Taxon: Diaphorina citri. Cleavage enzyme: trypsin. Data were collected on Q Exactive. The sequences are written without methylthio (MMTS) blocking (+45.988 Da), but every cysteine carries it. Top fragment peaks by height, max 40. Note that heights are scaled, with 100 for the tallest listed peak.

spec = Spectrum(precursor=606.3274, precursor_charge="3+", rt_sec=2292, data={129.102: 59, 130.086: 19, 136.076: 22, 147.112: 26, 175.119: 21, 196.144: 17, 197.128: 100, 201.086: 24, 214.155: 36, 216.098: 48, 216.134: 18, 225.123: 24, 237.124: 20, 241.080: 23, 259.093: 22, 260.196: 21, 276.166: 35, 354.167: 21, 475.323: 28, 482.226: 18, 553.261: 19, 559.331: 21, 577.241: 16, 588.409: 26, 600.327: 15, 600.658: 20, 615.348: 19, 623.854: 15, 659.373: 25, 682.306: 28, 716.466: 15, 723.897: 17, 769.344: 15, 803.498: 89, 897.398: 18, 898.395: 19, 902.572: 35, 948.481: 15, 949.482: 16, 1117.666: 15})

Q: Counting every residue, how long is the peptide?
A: Residue count: 16.

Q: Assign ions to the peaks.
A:
y1 +K 147.112
y2 +I 260.196
y4 +SK 475.323
y5 +L 588.409
y6 +Q 716.466
y7 +S 803.498
y8 +V 902.572
y10 +SQ 1117.666
y10++ 559.331
y11++ +E 623.854
y12++ +A 659.373
y13++ +E 723.897
y1-H2O 129.102
y1-NH3 130.086
y11-NH3++ 615.348
b2-NH3 225.123
b3-NH3 354.167
b4-H2O 482.226
b5-H2O 553.261
b6-H2O 682.306
b7-H2O 769.344
b8-H2O 897.398
a2 214.155
parent-H2O+++ 600.327
parent-NH3+++ 600.658
EA internal 201.086
SQ internal 216.098
SK internal 216.134
EE-H2O internal 241.080
EE internal 259.093
b8-H2O iso1 898.395

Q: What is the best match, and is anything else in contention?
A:
1. QLEEAESQVSQLSKIK, 99%